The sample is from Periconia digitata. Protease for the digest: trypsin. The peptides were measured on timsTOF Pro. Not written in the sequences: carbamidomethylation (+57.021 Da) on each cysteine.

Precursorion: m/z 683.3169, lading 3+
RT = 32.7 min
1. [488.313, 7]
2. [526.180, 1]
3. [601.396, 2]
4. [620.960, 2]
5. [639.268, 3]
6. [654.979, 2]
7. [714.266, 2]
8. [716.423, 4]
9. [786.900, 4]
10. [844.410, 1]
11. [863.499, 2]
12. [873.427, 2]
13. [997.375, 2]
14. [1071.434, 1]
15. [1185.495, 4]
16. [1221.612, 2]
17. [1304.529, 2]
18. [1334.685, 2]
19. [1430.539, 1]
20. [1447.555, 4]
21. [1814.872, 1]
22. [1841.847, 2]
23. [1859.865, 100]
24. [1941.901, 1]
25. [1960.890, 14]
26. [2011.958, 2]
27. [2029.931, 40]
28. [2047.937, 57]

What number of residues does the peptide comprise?
Number of residues: 19.

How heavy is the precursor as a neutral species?
Taking the proton mass 1.00728 off the m/z and then multiplying by 3 gives 2046.929 Da.

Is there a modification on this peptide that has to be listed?
Yes - deamidation on N3.

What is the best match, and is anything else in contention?
STN(deam)GDTHLGGEDFDITLVR (confidence 85%)

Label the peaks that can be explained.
{"488.313": "y4", "601.396": "y5", "714.266": "b7", "716.423": "y6", "786.900": "y14++", "844.410": "y15++", "863.499": "y7", "1221.612": "y11", "1334.685": "y12", "1430.539": "b14-NH3", "1447.555": "b14", "1841.847": "y17-H2O", "1859.865": "y17", "1960.890": "y18", "2047.937": "parent"}